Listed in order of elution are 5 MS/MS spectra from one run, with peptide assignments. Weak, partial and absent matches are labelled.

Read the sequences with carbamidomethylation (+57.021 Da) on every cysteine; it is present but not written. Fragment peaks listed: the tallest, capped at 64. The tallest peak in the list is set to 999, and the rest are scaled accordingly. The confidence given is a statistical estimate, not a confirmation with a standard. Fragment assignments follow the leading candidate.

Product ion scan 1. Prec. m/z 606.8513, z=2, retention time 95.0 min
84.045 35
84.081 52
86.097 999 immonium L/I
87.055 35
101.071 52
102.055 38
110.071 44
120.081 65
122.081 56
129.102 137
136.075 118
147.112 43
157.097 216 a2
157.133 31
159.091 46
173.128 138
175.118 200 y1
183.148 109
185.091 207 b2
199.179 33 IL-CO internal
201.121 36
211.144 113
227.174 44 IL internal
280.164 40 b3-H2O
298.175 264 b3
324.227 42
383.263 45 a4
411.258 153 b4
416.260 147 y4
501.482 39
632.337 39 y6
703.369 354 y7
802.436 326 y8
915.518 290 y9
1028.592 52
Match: AP[Oxidation]ILVATDVAAR (65%); alternatively TPVLVATDVAAR (5%); alternatively other (30%)
More than one peptide fits the precursor and some of the fragments.
Measured neutral mass: 1211.688 Da

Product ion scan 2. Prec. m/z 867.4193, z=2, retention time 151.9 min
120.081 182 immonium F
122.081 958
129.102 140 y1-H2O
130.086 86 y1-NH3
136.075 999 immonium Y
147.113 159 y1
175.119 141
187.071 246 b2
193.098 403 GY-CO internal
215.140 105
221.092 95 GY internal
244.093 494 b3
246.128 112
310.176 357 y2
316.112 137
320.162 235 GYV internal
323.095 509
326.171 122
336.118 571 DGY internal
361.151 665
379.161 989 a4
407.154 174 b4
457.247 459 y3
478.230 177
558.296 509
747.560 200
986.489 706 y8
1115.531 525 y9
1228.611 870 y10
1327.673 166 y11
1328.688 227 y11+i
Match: ADGYVLEGE[Methyl]ELSFYK (30%); alternatively ADGYVLEGEE[Methyl]LSFYK (30%); alternatively other (40%)
Positional isomers that this scan does not fully resolve.
Measured neutral mass: 1732.824 Da

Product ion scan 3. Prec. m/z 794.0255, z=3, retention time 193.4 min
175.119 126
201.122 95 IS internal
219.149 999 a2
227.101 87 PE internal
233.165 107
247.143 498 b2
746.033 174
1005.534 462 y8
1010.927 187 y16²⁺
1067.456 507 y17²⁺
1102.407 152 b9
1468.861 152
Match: VFISDNCDELCPEWLSFVK with a sodium ion in place of a proton (+21.982 Da) (unlocalised) (40%); alternatively other (60%)
Measured neutral mass: 2379.055 Da

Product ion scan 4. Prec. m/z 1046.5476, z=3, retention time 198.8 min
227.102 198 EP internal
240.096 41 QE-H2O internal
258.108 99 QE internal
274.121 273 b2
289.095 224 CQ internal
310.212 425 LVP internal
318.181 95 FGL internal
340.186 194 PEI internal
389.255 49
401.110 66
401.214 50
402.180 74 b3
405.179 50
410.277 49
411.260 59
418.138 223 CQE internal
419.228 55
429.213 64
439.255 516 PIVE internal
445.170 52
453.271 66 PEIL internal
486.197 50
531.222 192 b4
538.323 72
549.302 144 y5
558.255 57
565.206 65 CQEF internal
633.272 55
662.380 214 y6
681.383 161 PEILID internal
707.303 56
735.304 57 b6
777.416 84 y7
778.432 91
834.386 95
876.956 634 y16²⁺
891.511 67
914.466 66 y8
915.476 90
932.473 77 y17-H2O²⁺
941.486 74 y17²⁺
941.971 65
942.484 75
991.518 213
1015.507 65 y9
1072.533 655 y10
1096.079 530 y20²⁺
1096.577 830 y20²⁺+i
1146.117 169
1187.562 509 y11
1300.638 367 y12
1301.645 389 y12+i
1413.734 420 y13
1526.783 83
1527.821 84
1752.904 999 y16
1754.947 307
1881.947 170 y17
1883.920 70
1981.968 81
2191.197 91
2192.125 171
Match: ICQEFGLVPIVEPEILIDGTHDITTTAR (75%); alternatively other (25%)
Measured neutral mass: 3136.621 Da

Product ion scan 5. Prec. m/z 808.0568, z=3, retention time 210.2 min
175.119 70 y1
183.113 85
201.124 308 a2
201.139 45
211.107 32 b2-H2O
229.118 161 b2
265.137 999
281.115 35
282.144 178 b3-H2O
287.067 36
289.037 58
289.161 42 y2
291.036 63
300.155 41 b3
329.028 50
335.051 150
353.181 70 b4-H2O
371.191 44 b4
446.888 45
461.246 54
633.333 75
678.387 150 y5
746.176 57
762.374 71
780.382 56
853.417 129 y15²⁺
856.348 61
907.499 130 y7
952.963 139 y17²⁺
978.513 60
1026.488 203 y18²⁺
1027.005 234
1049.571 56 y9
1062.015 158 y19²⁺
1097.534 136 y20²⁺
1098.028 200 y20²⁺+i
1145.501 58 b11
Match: EVAAFAQFGSDLDAATQYLLNR plus a sodium ion in place of a proton (+21.982 Da), site not determined (90%)
Measured neutral mass: 2421.149 Da

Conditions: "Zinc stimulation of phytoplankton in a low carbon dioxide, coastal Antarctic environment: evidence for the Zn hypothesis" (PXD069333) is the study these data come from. Shipboard incubation experiments with natural coastal Antarctic phytoplankton communities tested whether zinc, iron and vitamin B12 limit growth. Seawater was amended with iron, zinc, B12, combinations, or the iron chelator desferrioxamine B, and the biomass was analysed by metaproteomics to detect zinc and iron stress proteins. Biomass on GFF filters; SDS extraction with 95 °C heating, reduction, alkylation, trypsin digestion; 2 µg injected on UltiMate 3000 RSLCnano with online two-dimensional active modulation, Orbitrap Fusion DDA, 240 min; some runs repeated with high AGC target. Recorded for this sample: organism: marine phytoplankton community (marine metagenome); material: seawater particulate biomass on GFF filter; setting: coastal Antarctic surface ocean, shipboard incubation. Digestion protease: trypsin. Spectra were acquired on Orbitrap Fusion.